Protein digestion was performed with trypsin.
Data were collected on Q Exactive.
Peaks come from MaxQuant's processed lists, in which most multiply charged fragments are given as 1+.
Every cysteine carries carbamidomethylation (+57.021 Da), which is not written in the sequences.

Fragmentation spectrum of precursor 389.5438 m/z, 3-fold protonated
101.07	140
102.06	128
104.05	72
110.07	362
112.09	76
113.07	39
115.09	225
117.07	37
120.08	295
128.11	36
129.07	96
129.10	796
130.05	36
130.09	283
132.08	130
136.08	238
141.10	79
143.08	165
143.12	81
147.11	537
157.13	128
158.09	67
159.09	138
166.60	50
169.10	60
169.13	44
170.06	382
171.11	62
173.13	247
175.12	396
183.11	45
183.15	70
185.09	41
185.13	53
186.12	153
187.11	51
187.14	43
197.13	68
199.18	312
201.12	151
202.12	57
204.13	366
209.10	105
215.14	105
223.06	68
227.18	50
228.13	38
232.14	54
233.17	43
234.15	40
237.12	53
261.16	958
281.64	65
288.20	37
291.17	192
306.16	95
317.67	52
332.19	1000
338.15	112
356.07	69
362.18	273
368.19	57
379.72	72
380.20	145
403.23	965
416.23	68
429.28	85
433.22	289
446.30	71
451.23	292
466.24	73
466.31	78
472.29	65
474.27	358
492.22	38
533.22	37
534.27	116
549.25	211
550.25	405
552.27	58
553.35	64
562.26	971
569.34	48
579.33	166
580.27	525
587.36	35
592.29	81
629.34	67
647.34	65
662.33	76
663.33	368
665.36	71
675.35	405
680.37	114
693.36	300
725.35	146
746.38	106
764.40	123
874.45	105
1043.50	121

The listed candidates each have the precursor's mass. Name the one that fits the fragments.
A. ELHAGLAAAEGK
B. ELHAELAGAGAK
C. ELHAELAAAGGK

C, ELHAELAAAGGK. Matched b and y fragment ions: 4 for A, 10 for B and 14 for C.

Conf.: firm
Annotated peaks: internal AG-28 at 101.07, a1 at 102.06, H immonium at 110.07, internal AA-28 at 115.09, internal AG at 129.07, y1-18 at 129.10, y1-17 at 130.09, internal AA at 143.08, y1 at 147.11, internal LA-28 at 157.13, y4^2 at 166.60, internal LA at 185.13, y2-18 at 186.12, y2-17 at 187.11, y5^2 at 202.12, y2 at 204.13, internal HA at 209.10, a2 at 215.14, y3 at 261.16, b5-18^2 at 281.64, y4 at 332.19, internal HAE at 338.15, b3-18 at 362.18, b3 at 380.20, y5 at 403.23, b4-18 at 433.22, b4 at 451.23, y6 at 474.27, b5-18 at 562.26, b5 at 580.27, y7 at 587.36, b6-18 at 675.35, b6 at 693.36, b7-18 at 746.38, b7 at 764.40